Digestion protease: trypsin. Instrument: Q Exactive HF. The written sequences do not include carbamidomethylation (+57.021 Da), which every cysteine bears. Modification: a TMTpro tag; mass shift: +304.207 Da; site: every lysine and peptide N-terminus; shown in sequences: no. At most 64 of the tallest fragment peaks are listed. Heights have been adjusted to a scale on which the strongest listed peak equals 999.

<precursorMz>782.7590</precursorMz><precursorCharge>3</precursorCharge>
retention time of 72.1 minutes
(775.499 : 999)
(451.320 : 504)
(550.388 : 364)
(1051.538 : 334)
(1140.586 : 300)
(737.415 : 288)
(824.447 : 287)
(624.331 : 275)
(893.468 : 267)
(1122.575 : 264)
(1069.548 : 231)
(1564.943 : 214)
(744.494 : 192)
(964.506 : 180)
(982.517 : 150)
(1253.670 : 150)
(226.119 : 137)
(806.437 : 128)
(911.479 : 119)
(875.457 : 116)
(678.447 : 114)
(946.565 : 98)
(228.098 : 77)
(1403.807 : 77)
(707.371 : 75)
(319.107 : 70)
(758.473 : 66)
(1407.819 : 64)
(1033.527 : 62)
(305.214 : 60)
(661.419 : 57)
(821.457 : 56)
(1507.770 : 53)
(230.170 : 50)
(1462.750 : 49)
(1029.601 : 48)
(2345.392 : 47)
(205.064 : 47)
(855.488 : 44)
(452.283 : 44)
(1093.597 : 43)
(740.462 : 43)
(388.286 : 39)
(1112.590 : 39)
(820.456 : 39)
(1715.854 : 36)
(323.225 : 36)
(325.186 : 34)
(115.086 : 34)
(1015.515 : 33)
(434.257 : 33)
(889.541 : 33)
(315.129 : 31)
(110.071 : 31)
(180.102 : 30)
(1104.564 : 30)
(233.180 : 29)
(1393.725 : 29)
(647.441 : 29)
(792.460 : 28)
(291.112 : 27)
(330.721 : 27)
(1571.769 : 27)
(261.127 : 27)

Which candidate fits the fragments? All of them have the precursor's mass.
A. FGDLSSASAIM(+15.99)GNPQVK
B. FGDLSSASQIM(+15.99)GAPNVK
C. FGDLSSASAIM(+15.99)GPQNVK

Answer: A
b and y ion matches: 17 for A, 10 for B and 14 for C.

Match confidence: secure, 99%
Fragment assignments: internal M(+15.99)G = 205.064 | internal PQ = 226.119 | internal IM(+15.99) = 261.127 | tag ion = 305.214 | internal M(+15.99)GN = 319.107 | internal PQV = 325.186 | y1 = 451.320 | b1 = 452.283 | y2 = 550.388 | b3 = 624.331 | y3-NH3 = 661.419 | y3 = 678.447 | b4 = 737.415 | y4-NH3 = 758.473 | y4 = 775.499 | b5-H2O = 806.437 | b5 = 824.447 | y5 = 889.541 | b6-H2O = 893.468 | b6 = 911.479 | y6 = 946.565 | b7-H2O = 964.506 | b7 = 982.517 | y7-CH4SO = 1029.601 | b8-H2O = 1051.538 | b8 = 1069.548 | y7 = 1093.597 | a9 = 1112.590 | b9-H2O = 1122.575 | b9 = 1140.586 | b10 = 1253.670 | b12-CH4SO = 1393.725 | b13-CH4SO = 1507.770 | b13 = 1571.769